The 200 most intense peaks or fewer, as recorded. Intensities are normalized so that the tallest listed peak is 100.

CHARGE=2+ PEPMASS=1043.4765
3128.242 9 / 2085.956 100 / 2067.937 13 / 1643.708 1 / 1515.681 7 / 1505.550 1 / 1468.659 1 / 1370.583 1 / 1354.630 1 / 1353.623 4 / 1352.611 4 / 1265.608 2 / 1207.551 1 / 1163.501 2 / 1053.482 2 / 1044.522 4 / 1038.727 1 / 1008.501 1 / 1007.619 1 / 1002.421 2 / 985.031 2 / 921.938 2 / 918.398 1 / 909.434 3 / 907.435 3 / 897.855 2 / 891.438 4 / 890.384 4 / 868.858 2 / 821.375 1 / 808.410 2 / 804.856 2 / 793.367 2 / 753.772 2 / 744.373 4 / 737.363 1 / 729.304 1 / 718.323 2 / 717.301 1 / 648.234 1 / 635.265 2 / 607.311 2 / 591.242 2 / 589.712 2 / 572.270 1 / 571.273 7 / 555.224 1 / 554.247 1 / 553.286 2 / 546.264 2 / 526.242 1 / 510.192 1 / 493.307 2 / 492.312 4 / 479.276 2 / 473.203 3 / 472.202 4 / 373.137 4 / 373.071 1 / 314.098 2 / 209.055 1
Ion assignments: 2085.956 -> prec, 1515.681 -> y12, 571.273 -> b5, 1353.623 -> y11 13C, 373.137 -> b3, 744.373 -> y6, 1352.611 -> y11, 472.202 -> b4, 907.435 -> y7, 804.856 -> b13++, 553.286 -> y9++, 921.938 -> y15++, 1265.608 -> y10, 607.311 -> y5, 821.375 -> b7, 554.247 -> b5-NH3, 717.301 -> b6-NH3, 1354.630 -> y11 13C2
Possible identities:
- NEEVVYSC(+57.02)VVYHESMIK 0.90
PTMs: carbamidomethylation on C8; Chemical formula: C91H140N22O30S2; Calculated mass: 2084.9547 Da; Precursor mass error: -7.8 ppm; Matched intensity: 62%; Backbone bonds with an ion: 11 of 16; Order not shown by the fragments: N1-E2, S14-K17

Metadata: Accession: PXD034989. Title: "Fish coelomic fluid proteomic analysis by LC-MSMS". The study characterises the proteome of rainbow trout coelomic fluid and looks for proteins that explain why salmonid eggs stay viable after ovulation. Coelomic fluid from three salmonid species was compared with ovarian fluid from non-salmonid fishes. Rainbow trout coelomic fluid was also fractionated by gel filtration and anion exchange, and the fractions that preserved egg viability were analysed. Peptides were generated by digestion with trypsin. Measurements were performed with timsTOF Pro as the instrument.